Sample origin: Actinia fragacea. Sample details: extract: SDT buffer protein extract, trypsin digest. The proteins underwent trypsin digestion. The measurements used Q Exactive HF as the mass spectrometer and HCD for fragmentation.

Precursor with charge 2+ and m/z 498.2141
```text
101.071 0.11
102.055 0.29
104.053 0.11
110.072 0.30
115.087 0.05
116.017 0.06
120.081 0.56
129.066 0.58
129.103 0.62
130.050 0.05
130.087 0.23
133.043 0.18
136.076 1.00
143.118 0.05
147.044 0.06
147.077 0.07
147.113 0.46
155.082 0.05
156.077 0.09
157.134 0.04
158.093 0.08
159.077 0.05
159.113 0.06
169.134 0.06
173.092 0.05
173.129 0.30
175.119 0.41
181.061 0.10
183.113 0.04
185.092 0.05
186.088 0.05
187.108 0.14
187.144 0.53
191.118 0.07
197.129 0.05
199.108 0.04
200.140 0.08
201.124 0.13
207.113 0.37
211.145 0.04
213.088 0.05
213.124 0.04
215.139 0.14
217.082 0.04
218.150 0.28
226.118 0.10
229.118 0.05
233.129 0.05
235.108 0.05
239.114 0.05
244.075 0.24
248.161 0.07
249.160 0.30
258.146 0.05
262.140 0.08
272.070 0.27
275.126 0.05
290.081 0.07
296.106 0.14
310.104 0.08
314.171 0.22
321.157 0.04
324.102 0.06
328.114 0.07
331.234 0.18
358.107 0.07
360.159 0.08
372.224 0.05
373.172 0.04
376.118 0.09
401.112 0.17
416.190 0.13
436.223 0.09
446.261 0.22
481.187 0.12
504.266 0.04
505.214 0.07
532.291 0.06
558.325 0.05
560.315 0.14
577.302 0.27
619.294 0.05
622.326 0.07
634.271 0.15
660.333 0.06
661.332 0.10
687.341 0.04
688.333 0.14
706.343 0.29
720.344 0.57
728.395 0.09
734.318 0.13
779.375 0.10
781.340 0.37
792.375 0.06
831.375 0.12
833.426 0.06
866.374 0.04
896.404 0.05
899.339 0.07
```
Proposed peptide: EC[Carbamidomethyl]EMDLAK
ID confidence: 99%
Close rivals: none found
Monoisotopic mass: 994.4100 Da
Precursor error: +3.7 ppm
Share of listed intensity explained: 29%
Bond coverage: 7 of 7
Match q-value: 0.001
From protein: Centrosome-associated protein CEP250-like (LOC116292767, A0A6P8HHX7)
Protein positions: 308-315
Observed mass: 994.414 Da
Order taken from the database: none
Matched peaks: 102.055 = a1; 104.053 = immonium M; 129.103 = y1-H2O; 130.087 = y1-NH3; 133.043 = immonium C(cam); 147.113 = y1; 200.140 = y2-H2O; 201.124 = y2-NH3; 218.150 = y2; 272.070 = b2-H2O; 290.081 = b2; 331.234 = y3; 358.107 = int(EMD-H2O); 360.159 = int(MDL); 376.118 = int(EMD); 401.112 = b3-H2O; 446.261 = y4; 577.302 = y5; 688.333 = y6-H2O; 706.343 = y6; 866.374 = y7